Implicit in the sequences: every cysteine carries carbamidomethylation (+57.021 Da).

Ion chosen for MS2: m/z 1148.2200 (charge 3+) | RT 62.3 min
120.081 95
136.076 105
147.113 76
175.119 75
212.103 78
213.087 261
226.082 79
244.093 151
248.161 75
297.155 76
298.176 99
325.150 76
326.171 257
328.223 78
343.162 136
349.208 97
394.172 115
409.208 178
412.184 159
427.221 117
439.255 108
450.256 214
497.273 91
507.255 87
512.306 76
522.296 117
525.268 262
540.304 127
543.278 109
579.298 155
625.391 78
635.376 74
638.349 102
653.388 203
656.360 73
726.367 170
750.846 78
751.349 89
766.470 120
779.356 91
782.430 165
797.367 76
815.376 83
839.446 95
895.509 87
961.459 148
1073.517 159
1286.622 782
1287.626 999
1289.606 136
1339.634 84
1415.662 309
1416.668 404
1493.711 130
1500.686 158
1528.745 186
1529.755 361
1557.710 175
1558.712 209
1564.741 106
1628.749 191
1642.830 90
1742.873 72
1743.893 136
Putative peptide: ENVSILAEDLEGSLASSVAGPNSESM[Oxidation]IFETTTK [confident]
Modified residues: oxidation on M26 | Theoretical neutral mass: 3441.6345 Da | Precursor mass error: +1.1 ppm | Bonds covered: 15 of 32 | Neutral mass: 3441.638 Da | Residues the ladder does not order: E1-N2, S4-I5, A7-V18, P21-E24, S25-M26
Assigned peaks:
* 525.268 = b5-H2O
* 450.256 = y4
* 1558.712 = y14 13C
* 1628.749 = y15
* 1557.710 = y14
* 726.367 = y6
* 1073.517 = y9
* 412.184 = b4-H2O
* 1500.686 = y13
* 579.298 = y5
* 244.093 = b2
* 343.162 = b3
* 1493.711 = y14-CH4SO
* 543.278 = b5
* 1564.741 = y15-CH4SO
* 638.349 = b6-H2O
* 349.208 = y3
* 839.446 = y7
* 120.081 = immonium F
* 779.356 = y14²⁺
* 751.349 = y13²⁺ 13C
* 1339.634 = b13-H2O
* 226.082 = b2-H2O
* 750.846 = y13²⁺
* 147.113 = y1
* 325.150 = b3-H2O
* 248.161 = y2
* 656.360 = b6

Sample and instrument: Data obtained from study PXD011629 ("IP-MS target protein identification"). Experimental condition: material: SDS-PAGE gel band of immunoprecipitate; treatment: immunoprecipitation with monoclonal antibody; extract: antibody pull-down, in-gel digest. Proteins were digested with trypsin. Fragmentation method: HCD.